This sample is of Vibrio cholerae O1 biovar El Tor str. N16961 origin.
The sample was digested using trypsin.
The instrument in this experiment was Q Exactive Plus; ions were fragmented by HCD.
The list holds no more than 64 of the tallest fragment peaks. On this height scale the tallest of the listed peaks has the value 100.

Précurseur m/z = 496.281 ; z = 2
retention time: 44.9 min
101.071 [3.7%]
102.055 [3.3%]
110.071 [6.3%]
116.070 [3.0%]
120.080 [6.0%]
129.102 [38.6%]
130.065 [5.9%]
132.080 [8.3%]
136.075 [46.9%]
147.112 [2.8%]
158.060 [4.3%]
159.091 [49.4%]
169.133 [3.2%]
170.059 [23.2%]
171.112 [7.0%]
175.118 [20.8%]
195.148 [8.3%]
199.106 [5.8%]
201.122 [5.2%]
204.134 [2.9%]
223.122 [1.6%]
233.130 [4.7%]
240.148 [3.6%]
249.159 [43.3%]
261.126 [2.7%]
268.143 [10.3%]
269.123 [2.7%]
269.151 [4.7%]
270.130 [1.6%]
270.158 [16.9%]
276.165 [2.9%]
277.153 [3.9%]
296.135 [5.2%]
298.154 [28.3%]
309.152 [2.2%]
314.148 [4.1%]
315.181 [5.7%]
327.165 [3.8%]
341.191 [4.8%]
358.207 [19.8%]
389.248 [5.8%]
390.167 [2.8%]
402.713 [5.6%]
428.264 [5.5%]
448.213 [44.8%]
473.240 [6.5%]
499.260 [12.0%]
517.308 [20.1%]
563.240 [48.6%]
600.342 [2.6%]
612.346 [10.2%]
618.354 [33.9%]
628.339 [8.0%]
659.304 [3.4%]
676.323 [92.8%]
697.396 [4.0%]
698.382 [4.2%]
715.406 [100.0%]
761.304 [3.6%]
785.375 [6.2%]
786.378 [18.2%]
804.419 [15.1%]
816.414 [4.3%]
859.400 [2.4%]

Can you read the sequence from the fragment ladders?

With a charge of 2+, the precursor at m/z 496.281 amounts to 990.547 Da as a neutral molecule.

With water plus a proton (19.018) as the starting point, the y ladder from the C-terminus reads:
y1 175.118: +156.100 = R
y2 276.165: +101.047 = T
y3 389.248: +113.083 = L/I
y4 517.308: +128.060 = Q
y5 618.354: +101.046 = T
y6 715.406: +97.052 = P
Delta (MH+ - last y): 276.15 = a gap that fits L/I + Y (order open)

Result: [276.15]PTQLTR, incomplete where a mass is shown. Mass does not tell L from I, so L stands for either.

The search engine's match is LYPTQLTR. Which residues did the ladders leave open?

- LY: calculated 276.147, observed 276.15
The whole peptide comes to 990.550 Da, against 990.547 measured.

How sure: 99%
Ion assignments:
mz,ion
715.406,y(6)
136.075,immonium Y
249.159,a(2)
618.354,y(5)
175.118,y(1)
517.308,y(4)
358.207,y(6)++
389.248,y(3)
698.382,b(6)-H2O
697.396,y(6)-H2O
277.153,b(2)
327.165,int. PTQ
101.071,immonium Q
276.165,y(2)
600.342,y(5)-H2O
309.152,int. PTQ-H2O